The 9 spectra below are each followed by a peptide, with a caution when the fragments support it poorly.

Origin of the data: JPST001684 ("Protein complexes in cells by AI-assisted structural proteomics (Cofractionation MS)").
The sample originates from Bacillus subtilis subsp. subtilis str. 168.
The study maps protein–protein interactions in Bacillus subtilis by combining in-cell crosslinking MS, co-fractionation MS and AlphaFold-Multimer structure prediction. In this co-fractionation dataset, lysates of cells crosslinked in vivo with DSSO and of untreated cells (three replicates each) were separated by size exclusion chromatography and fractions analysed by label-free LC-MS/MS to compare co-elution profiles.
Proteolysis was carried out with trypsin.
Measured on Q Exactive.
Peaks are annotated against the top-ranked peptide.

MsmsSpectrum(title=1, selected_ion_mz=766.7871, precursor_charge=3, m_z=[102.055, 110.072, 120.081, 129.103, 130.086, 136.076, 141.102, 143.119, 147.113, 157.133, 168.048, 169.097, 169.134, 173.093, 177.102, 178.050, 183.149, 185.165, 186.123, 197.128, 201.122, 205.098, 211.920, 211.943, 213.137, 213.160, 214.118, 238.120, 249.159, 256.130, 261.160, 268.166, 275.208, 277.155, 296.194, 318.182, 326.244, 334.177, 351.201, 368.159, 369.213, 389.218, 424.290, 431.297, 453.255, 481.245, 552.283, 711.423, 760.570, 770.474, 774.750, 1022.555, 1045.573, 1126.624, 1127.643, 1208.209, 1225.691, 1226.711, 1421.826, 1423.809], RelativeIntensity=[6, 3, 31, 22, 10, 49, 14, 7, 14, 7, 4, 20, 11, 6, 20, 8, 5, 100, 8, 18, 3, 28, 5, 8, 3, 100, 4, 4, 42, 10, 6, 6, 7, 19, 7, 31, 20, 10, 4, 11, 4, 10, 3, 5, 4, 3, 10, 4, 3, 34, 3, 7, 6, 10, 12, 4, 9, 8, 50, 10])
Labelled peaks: 147.113 y1+ +K, 275.208 y2+ +K, 431.297 y4+ +GV, 770.474 y7+ +PIE, 1421.826 y13+, 711.423 y13++, 213.160 b2+ +LV, 326.244 b3+ +I, 129.103 y1-H2O+, 130.086 y1-NH3+, 185.165 a2+, 141.102 internal AP-CO, 169.097 internal AP, 169.134 internal PV-CO, 177.102 internal GF-CO, 186.123 internal VN-CO, 197.128 internal PV, 205.098 internal GF, 214.118 internal VN, 249.159 internal IY-CO, 261.160 internal FL, 268.166 internal APV, 277.155 internal IY, 296.194 internal PVV, 318.182 internal GFL, 334.177 internal IYG, 368.159 internal YGF, 389.218 internal GFLA, 481.245 internal IYGF, 102.055 Imm-E, 120.081 Imm-F, 136.076 Imm-Y
Proposed sequence: LVIYGFLAPVVNELPIEGVKK
Posterior probability: 90%
Not ruled out: n/a
Mods: none
Intensity explained: 81%
Observed mass: 2297.339 Da

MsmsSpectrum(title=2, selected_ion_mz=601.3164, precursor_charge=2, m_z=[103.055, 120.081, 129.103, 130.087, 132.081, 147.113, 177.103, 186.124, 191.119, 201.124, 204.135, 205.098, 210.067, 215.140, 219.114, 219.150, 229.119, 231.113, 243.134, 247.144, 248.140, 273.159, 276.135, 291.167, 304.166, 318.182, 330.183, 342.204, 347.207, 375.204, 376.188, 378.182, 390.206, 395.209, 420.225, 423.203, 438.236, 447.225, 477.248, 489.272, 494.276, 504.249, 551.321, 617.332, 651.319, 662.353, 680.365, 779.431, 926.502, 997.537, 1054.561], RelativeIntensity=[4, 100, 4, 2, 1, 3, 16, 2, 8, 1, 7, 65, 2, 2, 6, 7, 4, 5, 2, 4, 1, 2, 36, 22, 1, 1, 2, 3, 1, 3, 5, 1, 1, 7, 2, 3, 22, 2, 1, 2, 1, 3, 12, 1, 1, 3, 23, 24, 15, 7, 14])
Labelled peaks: 147.113 y1+ +K, 204.135 y2+ +G, 291.167 y3+ +S, 438.236 y4+ +F, 551.321 y5+ +I, 680.365 y6+ +E, 779.431 y7+ +V, 926.502 y8+ +F, 997.537 y9+ +A, 1054.561 y10+ +G, 205.098 b2+ +FG, 276.135 b3+ +A, 423.203 b4+ +F, 651.319 b6+ +VE, 129.103 y1-H2O+, 130.087 y1-NH3+, 186.124 y2-H2O+, 273.159 y3-H2O+, 420.225 y4-H2O+, 662.353 y6-H2O+, 177.103 a2+, 248.140 a3+, 395.209 a4+, 191.119 internal AF-CO, 201.124 internal VE-CO, 215.140 internal EI-CO, 219.114 internal AF, 219.150 internal FV-CO, 229.119 internal VE, 243.134 internal EI, 247.144 internal FV, 318.182 internal AFV, 342.204 internal VEI, 375.204 internal GAFV, 376.188 internal FVE, 390.206 internal EIF, 447.225 internal AFVE, 489.272 internal FVEI, 120.081 Imm-F
Proposed sequence: FGAFVEIFSGK
Posterior probability: 99%
Not ruled out: n/a
Mods: none
Intensity explained: 95%
Observed mass: 1200.618 Da

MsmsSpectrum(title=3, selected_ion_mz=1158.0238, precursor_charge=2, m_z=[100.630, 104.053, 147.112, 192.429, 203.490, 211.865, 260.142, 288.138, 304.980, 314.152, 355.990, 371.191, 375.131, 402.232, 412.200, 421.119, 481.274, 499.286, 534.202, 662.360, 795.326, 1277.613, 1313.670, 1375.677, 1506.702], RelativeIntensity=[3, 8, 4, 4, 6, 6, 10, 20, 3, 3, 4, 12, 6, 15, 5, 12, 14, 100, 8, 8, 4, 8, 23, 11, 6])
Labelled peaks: 147.112 y1+ +K, 402.232 y4+ +PGT, 499.286 y5+ +P, 662.360 y6+ +Y, 1375.677 y12+, 1506.702 y13+ +M, 288.138 b2+ +IC[+71.0371], 534.202 b4+ +MD, 481.274 y5-H2O+, 260.142 a2+, 375.131 internal MDQ, 421.119 internal C[+71.0371]MD, 104.053 Imm-M
Proposed sequence: IC[+71.0371]MDQFMVELDQEYPPGTK
Posterior probability: 90%
Not ruled out: n/a
Observed mass: 2314.033 Da

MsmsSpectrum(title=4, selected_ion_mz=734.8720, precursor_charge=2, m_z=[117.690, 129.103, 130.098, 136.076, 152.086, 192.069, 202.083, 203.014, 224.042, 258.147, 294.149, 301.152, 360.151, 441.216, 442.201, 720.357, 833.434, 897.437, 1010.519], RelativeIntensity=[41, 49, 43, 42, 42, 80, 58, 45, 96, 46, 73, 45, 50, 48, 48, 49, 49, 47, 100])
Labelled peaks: 294.149 y2+ +M[+15.9949]K, 441.216 y3+ +F, 897.437 y7+, 1010.519 y8+ +L, 360.151 b4+, 129.103 y1-H2O+, 720.357 y6-CH4SO+, 833.434 y7-CH4SO+, 301.152 internal SNV
Proposed sequence: TGSNVLIIDDFM[+15.9949]K
Posterior probability: 90%
Not ruled out: n/a
Mods: oxidation on M12
Intensity explained: 49%
Observed mass: 1467.729 Da

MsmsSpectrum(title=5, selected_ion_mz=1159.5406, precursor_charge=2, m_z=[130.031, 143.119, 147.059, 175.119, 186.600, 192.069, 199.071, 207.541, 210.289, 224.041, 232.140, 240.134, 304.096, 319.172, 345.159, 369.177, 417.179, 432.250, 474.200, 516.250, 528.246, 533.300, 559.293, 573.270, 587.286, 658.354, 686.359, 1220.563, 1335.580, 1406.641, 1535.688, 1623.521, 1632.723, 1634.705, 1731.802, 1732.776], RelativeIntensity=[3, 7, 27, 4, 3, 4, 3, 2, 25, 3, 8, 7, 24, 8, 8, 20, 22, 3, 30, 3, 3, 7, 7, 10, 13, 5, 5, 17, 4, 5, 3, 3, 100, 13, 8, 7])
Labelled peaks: 175.119 y1+ +R, 232.140 y2+ +G, 319.172 y3+ +S, 432.250 y4+ +L, 533.300 y5+ +T, 1220.563 y11+, 1335.580 y12+ +D, 1406.641 y13+ +A, 1535.688 y14+ +E, 1632.723 y15+ +P, 1731.802 y16+ +V, 345.159 b3+ +GIC[+71.0371], 474.200 b4+ +E, 587.286 b5+ +I, 686.359 b6+ +V, 573.270 y10-H2O++, 143.119 a2+, 559.293 a5+, 658.354 a6+, 304.096 internal C[+71.0371]E, 417.179 internal IC[+71.0371]E, 516.250 internal C[+71.0371]EIV
Proposed sequence: GIC[+71.0371]EIVPEADGQNQMETLSGR
Posterior probability: 90%
Not ruled out: n/a
Observed mass: 2317.067 Da

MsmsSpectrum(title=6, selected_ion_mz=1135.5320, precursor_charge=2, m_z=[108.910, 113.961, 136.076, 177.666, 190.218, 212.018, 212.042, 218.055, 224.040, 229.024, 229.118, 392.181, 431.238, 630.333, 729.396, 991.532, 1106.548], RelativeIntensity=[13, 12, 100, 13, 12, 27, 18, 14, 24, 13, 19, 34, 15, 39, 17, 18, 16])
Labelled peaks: 431.238 y4+, 630.333 y6+ +AQ, 729.396 y7+ +V, 991.532 y9+ +YV, 229.118 b2+ +ID, 392.181 b3+ +Y, 136.076 Imm-Y
Proposed sequence: IDYLTADEEDNYVVAQANAR
Posterior probability: 90%
Not ruled out: n/a
Mods: none
Intensity explained: 60%
Observed mass: 2269.049 Da

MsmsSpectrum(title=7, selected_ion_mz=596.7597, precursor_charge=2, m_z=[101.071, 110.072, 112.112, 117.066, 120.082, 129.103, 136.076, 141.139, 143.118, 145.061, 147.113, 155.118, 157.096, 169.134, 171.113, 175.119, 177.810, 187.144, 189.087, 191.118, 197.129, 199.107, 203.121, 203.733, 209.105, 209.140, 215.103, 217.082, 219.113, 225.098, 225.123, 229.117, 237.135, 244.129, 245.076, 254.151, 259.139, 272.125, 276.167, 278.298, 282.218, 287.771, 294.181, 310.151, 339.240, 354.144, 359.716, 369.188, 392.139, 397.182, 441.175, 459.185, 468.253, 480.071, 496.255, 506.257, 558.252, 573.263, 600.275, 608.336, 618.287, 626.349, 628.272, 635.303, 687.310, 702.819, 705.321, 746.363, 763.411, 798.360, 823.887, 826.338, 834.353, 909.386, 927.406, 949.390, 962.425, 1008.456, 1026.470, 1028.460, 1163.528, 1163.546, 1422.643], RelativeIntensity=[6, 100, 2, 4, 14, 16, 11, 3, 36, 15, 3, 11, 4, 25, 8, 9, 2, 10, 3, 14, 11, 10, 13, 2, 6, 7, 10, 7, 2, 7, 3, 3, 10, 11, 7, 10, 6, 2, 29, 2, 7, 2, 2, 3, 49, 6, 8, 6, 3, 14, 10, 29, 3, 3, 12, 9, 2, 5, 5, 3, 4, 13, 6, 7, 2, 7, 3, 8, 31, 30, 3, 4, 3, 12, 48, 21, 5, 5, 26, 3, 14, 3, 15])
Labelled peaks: 459.185 y4+, 558.252 y5+ +V, 705.321 y6+ +F, 949.390 y8+ +DE, 145.061 b2+ +SG, 244.129 b3+ +V, 217.082 y2-H2O+, 441.175 y4-H2O+, 687.310 y6-H2O+, 117.066 a2+, 272.125 internal GVD, 354.144 internal HSE, 110.072 Imm-H, 120.082 Imm-F
Proposed sequence: SGVDEFVHSES
Posterior probability: 99%
Not ruled out: n/a
Mods: none
Intensity explained: 25%
Observed mass: 1191.505 Da

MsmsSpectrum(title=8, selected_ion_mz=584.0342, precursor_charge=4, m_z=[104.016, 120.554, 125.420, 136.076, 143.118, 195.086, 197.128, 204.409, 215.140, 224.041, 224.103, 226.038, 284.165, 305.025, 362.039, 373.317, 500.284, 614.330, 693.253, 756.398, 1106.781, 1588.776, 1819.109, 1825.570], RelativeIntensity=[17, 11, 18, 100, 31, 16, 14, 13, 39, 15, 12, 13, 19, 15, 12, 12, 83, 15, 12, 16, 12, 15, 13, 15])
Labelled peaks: 500.284 y4+, 614.330 y5+ +N, 195.086 b2+ +GH, 136.076 Imm-Y
Proposed sequence: GHFTRYPDLPMPSGYNPVER
Posterior probability: 60%
Not ruled out: n/a
Observed mass: 2332.108 Da

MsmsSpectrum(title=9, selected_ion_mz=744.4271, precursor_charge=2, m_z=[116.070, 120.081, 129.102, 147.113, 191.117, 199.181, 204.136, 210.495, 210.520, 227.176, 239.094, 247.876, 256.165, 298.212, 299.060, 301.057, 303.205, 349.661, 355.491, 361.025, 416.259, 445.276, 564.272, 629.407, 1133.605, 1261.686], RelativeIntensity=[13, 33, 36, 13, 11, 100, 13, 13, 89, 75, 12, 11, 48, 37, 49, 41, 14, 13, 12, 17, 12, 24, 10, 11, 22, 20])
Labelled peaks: 147.113 y1+ +K, 204.136 y2+ +G, 303.205 y3+ +V, 1261.686 y12+, 227.176 b2+ +LI, 298.212 b3+ +A, 445.276 b4+ +F, 129.102 y1-H2O+, 199.181 a2+, 120.081 Imm-F
Proposed sequence: LIAFQEEIVAAVGK
Posterior probability: 90%
Not ruled out: n/a
Mods: none
Intensity explained: 49%
Observed mass: 1486.840 Da